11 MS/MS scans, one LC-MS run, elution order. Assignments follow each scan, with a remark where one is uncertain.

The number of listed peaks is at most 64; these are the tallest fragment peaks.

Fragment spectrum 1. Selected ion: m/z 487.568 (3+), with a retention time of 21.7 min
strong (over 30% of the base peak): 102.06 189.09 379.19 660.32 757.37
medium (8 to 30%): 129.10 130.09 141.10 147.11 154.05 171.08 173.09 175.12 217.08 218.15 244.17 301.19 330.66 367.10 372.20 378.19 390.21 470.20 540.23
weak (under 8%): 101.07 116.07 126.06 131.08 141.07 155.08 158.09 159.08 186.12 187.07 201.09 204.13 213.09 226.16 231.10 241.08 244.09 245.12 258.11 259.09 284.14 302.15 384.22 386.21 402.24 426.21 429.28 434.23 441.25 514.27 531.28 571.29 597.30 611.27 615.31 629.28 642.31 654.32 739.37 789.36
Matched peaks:
102.06  Imm-E
129.10  y1-H2O
130.09  y1-NH3
147.11  y1
226.16  y2-H2O
244.17  y2
258.11  internal AEG
330.66  y6^2
384.22  y4-H2O
386.21  b3
402.24  y4
531.28  y5
571.29  b6
642.31  y6-H2O
654.32  b7-H2O
660.32  y6
789.36  y7
Rank 1: K(cam)AEGAGTEEEGTPK (prob. 40%) / (cam)-KAEGAGTEEEGTPK (prob. 30%) / another sequence or form (prob. 30%)

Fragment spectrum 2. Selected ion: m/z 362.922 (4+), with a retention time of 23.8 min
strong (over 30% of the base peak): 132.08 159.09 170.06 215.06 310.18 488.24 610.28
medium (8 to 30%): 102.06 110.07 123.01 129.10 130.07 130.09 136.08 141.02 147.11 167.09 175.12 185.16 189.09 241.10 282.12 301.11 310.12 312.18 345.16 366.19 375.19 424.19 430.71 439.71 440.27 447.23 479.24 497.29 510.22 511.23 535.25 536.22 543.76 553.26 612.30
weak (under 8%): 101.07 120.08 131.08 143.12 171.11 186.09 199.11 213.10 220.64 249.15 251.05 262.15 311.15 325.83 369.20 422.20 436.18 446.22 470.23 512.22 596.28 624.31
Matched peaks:
102.06  Imm-E
110.07  Imm-H
129.10  y1-H2O
130.09  y1-NH3
147.11  y1
159.09  Imm-W
249.15  y3^2
325.83  y7^3
345.16  b3
366.19  y5-H2O^2
375.19  y5^2
430.71  y6-H2O^2
439.71  y6^2
488.24  y7^2
497.29  y3
543.76  y8-H2O^2
596.28  y9^2
Rank 1: WASEPEHDH(cam)RK (prob. 40%) / WASEPEH(cam)DHRK (prob. 30%) / another sequence or form (prob. 30%)

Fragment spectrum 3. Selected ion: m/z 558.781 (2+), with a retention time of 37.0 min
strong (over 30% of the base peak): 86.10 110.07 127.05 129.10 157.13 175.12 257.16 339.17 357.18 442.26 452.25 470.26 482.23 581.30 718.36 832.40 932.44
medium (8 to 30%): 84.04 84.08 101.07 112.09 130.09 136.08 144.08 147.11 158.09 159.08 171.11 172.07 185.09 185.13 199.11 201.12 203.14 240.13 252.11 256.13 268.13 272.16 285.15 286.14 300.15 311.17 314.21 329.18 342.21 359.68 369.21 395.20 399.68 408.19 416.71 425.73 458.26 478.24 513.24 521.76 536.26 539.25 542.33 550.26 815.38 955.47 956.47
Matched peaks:
86.10  Imm-L/I
110.07  Imm-H
112.09  Imm-R-NH3
136.08  Imm-Y
144.08  a1
158.09  y1-NH3
172.07  b1
175.12  y1
252.11  internal NH
257.16  a2
268.13  b2-NH3
285.15  b2
359.68  y6^2
395.20  y3
408.19  y7-NH3^2
416.71  y7^2
482.23  y4
536.26  b4
550.26  parent-NH3^2
581.30  y5
718.36  y6
815.38  y7-NH3
832.40  y7
Rank 1: (cam)-NLNHVSYGR (prob. 90%)
Protein: Glutamate dehydrogenase 1, mitochondrial (Glud1, P26443)
Species: Mus musculus
Order not fixed by the main ion series: Y7-G8

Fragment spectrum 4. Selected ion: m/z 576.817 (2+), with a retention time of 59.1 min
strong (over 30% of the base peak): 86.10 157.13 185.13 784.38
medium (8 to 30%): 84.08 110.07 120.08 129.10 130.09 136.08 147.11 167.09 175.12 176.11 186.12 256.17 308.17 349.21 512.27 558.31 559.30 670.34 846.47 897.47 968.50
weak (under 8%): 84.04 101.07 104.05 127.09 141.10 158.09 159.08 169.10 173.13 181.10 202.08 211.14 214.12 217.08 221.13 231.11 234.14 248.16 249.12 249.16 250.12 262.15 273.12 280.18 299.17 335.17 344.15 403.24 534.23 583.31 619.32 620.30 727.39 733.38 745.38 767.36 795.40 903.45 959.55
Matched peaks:
84.08  Imm-K-NH3
86.10  Imm-L/I
129.10  y1-H2O
130.09  y1-NH3
136.08  Imm-Y
147.11  y1
157.13  a2
159.08  internal SA
185.13  b2
202.08  internal NS
248.16  y2
256.17  b3
273.12  internal NSA
299.17  internal AIN
349.21  y3
512.27  y4
583.31  y5
670.34  y6
767.36  y7-NH3
784.38  y7
897.47  y8
968.50  y9
Rank 1: AIAINSAYTTK (prob. 99%)
Protein: Plasma membrane calcium-transporting ATPase 2 (Atp2b2, Q9R0K7)
Species: Mus musculus
Order not fixed by the main ion series: A1-I2

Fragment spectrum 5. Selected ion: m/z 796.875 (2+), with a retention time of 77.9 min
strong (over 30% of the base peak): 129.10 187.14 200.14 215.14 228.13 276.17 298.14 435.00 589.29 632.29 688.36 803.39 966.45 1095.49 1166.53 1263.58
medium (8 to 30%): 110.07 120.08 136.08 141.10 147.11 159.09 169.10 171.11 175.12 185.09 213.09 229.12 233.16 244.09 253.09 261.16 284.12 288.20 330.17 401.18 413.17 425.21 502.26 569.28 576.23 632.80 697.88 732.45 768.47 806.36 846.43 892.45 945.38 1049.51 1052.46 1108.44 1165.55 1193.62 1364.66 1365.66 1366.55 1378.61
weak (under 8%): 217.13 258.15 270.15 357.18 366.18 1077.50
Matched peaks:
136.08  Imm-Y
141.10  internal PA-CO
169.10  internal PA
175.12  y1
185.09  internal SP
187.14  a2
213.09  internal DP
215.14  b2
229.12  internal LD
276.17  y2
284.12  internal DPA
298.14  internal PAE
330.17  b3
413.17  internal DPAE
502.26  y4
576.23  internal PAEYD
589.29  y5
632.29  y11^2
688.36  y6
803.39  y7
966.45  y8
1095.49  y9
1166.53  y10
1263.58  y11
1378.61  y12
Rank 1: TLDPAEYDVSPETR (prob. 99%)
Protein: NADH dehydrogenase [ubiquinone] 1 beta subcomplex subunit 4 (Ndufb4, Q9CQC7)
Species: Mus musculus
Order not fixed by the main ion series: T1-L2, P11-E12

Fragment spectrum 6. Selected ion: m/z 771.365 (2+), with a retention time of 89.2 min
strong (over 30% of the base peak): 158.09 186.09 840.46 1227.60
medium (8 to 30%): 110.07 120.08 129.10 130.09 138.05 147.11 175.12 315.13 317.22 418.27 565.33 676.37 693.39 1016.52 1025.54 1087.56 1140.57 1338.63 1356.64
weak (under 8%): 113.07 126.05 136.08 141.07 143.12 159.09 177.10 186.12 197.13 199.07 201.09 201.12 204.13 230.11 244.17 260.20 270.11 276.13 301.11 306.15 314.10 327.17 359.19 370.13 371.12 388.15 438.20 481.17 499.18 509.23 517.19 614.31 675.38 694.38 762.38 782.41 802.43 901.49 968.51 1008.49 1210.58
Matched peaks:
120.08  Imm-F
129.10  y1-H2O
130.09  y1-NH3
147.11  y1
158.09  a3
159.09  a3 isotope
186.09  b3
260.20  y2
276.13  internal QF
301.11  internal DGQ
315.13  b4
317.22  y3
388.15  internal SDGQ
418.27  y4
499.18  b6-H2O
517.19  b6
565.33  y5
675.38  y6-H2O
676.37  y6-NH3
693.39  y6
840.46  y7
968.51  y8
1025.54  y9
1140.57  y10
1210.58  y11-NH3
1227.60  y11
1338.63  y12-H2O
1356.64  y12
Rank 1: AGGESDGQFQFTGIK (prob. 75%) / another sequence or form (prob. 25%)

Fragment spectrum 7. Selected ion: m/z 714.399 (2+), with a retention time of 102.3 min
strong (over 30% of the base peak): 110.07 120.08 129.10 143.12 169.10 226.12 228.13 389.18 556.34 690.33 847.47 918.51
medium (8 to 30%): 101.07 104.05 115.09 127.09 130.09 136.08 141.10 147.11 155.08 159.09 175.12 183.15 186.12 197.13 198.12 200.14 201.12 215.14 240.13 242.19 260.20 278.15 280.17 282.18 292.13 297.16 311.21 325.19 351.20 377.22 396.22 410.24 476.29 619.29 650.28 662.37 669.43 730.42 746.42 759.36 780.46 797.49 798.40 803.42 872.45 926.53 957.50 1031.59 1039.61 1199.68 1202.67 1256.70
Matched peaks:
101.07  Imm-Q
129.10  y1-H2O
130.09  y1-NH3
136.08  Imm-Y
147.11  y1
198.12  a2
226.12  b2
242.19  y2-H2O
260.20  y2
282.18  internal LPA
297.16  internal PAQ
389.18  b3
410.24  internal QLPA
556.34  y5
669.43  y6
759.36  b6
780.46  y7-NH3
797.49  y7
872.45  b7
926.53  y8
1039.61  y9
1202.67  y10
Rank 1: PQYLEQLPAQLK (prob. 99%)
Protein: Glutathione S-transferase Mu 5 (Gstm5, P48774)
Species: Mus musculus
Order not fixed by the main ion series: P1-Q2, P8-Q10

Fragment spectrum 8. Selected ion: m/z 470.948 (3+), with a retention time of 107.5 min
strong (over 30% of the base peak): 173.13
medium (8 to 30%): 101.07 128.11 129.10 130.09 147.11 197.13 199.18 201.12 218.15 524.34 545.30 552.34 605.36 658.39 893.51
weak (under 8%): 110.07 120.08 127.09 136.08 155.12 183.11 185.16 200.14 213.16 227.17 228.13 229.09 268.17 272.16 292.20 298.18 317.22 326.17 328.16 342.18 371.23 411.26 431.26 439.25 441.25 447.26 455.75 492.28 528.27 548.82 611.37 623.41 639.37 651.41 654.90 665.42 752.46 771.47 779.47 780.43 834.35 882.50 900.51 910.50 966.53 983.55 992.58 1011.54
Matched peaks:
110.07  Imm-H
120.08  Imm-F
129.10  y1-H2O
130.09  y1-NH3
147.11  y1
173.13  a2
183.11  b2-H2O
201.12  b2
298.18  internal SLP
411.26  b4
605.36  y11^2
Rank 1: ISLPPTGHTFVIK via the M+1 peak (prob. 35%) / another sequence or form (prob. 65%)

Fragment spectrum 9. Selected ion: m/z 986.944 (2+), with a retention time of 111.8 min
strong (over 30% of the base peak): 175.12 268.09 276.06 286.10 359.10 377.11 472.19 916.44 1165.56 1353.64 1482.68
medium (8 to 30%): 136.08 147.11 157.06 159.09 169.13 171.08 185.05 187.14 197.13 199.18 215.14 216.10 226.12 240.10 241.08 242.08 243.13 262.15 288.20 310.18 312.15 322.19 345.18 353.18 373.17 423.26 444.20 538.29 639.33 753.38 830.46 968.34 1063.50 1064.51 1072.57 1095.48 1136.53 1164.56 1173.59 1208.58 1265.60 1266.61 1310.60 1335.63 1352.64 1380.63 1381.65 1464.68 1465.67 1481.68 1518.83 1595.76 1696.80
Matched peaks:
136.08  Imm-Y
147.11  y1
276.06  b2
310.18  y2
359.10  b3-H2O
377.11  b3
423.26  y3
472.19  b4-H2O
538.29  y4
639.33  y5
753.38  y6
916.44  y7
1063.50  y8
1064.51  y8 isotope
1164.56  y9
1165.56  y9 isotope
1265.60  y10
1266.61  y10 isotope
1352.64  y11
1353.64  y11 isotope
1481.68  y12
1482.68  y12 isotope
Rank 1: N(deam)C(cam)TIESTTFYNTDLYK via the M+2 peak (prob. 90%)
Protein: Synaptic vesicle glycoprotein 2B (Sv2b, Q8BG39)
Species: Mus musculus
Order not fixed by the main ion series: N1-C2

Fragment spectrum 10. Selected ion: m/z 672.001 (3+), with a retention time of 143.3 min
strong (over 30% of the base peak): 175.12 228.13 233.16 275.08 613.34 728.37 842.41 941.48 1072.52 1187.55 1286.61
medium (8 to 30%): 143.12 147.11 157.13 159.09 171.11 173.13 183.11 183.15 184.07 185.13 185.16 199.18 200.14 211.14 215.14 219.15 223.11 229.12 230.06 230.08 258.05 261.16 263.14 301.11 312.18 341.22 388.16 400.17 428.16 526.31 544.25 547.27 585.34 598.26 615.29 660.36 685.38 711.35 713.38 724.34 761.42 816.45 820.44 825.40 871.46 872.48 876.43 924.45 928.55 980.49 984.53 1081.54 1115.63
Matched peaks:
143.12  internal LG-CO
157.13  internal AI-CO
171.11  internal LG
175.12  y1
185.13  internal AI
200.14  internal NL-CO
215.14  internal TI
228.13  internal NL
230.08  internal NN(deam)
258.05  b2-NH3
275.08  b2
312.18  y2
341.22  internal LGVA
388.16  b3
428.16  b4-NH3
526.31  y4
544.25  b5
598.26  b6-NH3
613.34  y5
615.29  b6
711.35  b7-NH3
728.37  b7
842.41  y7
924.45  b9-H2O
941.48  y8
1072.52  y9
1187.55  y10
1286.61  b12
Rank 1: C(cam)NLGVAIVDMVNN(deam)STIHR (prob. 80%) / C(cam)NLGVAIVDMVN(deam)NSTIHR (prob. 20%)
Protein: Vesicular glutamate transporter 2 (Slc17a6, Q8BLE7)
Species: Mus musculus

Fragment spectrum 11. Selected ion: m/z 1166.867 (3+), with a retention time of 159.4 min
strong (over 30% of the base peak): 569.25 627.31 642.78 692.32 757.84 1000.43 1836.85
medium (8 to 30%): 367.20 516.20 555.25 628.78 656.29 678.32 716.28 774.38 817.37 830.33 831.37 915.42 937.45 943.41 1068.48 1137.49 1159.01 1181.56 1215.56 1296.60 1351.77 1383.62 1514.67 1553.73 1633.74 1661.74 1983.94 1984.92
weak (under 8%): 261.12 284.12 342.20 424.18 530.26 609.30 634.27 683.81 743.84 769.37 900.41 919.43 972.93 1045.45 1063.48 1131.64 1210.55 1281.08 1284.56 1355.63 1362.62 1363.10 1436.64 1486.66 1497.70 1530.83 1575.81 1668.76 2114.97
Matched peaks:
261.12  internal PY
284.12  internal PAN(deam)
342.20  internal IDL
367.20  y3
424.18  internal PYY
516.20  b4
530.26  y4
569.25  b10^2
627.31  y5
634.27  b11-NH3^2
642.78  b11^2
683.81  b12-NH3^2
692.32  b12^2
716.28  b6
757.84  b13^2
774.38  y6
830.33  b7
831.37  b14^2
915.42  b16^2
937.45  y7
943.41  b8
972.93  b17^2
1000.43  b9
1068.48  y8
1137.49  b10
1159.01  b21^2
1181.56  y9
1215.56  b22^2
1281.08  b23^2
1284.56  b11
1296.60  y10
1355.63  a12
1362.62  b24^2
1383.62  b12
1514.67  b13
1553.73  y13
1633.74  a14
1661.74  b14
1668.76  y14
1836.85  y16
2114.97  y18
Rank 1: RDEDAENLGHFVMFPAN(deam)GSIDLMYFPYYGK via the M+1 peak (prob. 90%)
Protein: Sodium/potassium-transporting ATPase subunit beta-2 (Atp1b2, P14231)
Species: Mus musculus
Order not fixed by the main ion series: R1-D4, A5-E6, P15-A16, G18-I20, Y28-K30

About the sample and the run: Organism of origin: Mus musculus. Experimental condition: genotype: wild type. The proteins were cleaved with trypsin. Tandem mass spectra were obtained on Q Exactive Plus by means of HCD fragmentation.